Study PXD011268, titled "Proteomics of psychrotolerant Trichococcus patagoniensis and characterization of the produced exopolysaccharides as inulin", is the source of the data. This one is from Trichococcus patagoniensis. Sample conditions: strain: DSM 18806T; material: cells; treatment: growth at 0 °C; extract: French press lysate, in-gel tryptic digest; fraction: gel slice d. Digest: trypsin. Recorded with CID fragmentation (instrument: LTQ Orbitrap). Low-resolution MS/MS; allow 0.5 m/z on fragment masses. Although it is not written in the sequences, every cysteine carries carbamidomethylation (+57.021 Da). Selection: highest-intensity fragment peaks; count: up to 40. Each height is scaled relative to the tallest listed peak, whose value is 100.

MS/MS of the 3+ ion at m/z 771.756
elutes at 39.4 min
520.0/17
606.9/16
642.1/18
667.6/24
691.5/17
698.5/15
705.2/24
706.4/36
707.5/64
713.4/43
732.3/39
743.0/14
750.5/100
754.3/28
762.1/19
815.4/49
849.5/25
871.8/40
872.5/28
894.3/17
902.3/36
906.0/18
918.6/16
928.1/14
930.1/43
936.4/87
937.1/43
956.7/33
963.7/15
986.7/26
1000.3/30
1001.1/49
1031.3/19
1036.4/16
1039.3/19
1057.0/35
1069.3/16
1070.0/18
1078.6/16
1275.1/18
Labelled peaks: y11(2+) = 642.1, y17(3+) = 667.6, y12(2+) = 698.5, y18(3+) = 705.2, b12(2+) = 706.4, y6 = 732.3, y19(3+) = 743.0, y14(2+) = 815.4, y15(2+) = 871.8, y8 = 902.3, y16(2+) = 936.4, b17(2+) = 956.7, y17(2+) = 1000.3, b9 = 1031.3, y9 = 1039.3, y18(2+) = 1057.0, b19(2+) = 1070.0
Likeliest peptide: SLIKELAYLKDHGINTDNLR
Probability correct: 0.99
PTMs: none
Elemental formula: C102H169N29O32
Calculated mass: 2312.2488 Da
Explained intensity: 45%
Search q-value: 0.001
Source protein: Adenylosuccinate synthetase (purA, A0A2T5IIK4)
Protein positions: 78-97
Organism: Trichococcus patagoniensis
Measured neutral mass: 2312.246 Da